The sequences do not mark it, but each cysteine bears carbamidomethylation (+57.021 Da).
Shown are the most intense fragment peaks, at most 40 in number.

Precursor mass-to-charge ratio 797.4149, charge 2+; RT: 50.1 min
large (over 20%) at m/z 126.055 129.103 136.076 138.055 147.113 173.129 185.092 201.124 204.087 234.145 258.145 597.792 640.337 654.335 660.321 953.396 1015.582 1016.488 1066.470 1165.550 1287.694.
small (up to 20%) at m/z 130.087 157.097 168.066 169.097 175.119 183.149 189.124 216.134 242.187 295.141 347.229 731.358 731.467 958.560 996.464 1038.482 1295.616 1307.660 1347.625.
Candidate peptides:
1. SLGGGTDSGMGTLLISK | high, 90%
PTMs: none; Formula: C66H116N18O25S; Precursor error: +4.6 ppm; Bond coverage: 7 of 16; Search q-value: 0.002; Source protein: Tubulin beta chain (LOC533307, A0ABI0NQK9); Observed mass: 1592.815 Da; Order not fixed by the main ion series: S1-L2, G5-M10, G11-L14
Fragment assignments:
  129.103 y1-H2O
  173.129 a2
  234.145 y2
  640.337 y13++
  258.145 b3
  147.113 y1
  201.124 b2
  731.467 y7
  130.087 y1-NH3
  347.229 y3
  216.134 y2-H2O

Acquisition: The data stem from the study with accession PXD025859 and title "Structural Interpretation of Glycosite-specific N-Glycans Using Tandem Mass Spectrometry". Recorded for this sample: organism: Mus musculus; material: brain; treatment: hexosaminidase. The protease used was trypsin. For these measurements the instrument was Orbitrap Fusion Lumos and fragmentation was done by HCD.